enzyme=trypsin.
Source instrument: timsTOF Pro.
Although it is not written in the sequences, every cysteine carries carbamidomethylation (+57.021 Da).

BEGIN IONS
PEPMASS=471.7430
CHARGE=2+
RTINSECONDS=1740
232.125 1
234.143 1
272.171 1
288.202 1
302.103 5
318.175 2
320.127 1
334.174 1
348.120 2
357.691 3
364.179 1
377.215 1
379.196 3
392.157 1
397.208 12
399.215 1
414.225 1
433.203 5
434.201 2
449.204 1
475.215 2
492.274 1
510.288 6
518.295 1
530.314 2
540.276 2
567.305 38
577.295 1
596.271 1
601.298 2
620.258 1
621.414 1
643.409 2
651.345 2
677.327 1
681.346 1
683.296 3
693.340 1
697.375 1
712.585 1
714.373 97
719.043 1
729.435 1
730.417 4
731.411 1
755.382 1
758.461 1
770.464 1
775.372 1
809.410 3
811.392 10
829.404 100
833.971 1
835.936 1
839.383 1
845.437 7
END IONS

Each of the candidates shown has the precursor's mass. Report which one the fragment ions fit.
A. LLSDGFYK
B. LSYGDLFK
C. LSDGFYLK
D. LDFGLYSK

Option D.

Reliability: 99%
Explained peaks:
234.143	y2
397.208	y3
510.288	y4
567.305	y5
714.373	y6
357.691	y6++
829.404	y7
433.203	b4
379.196	y3-H2O
492.274	y4-H2O
811.392	y7-H2O
334.174	int GLY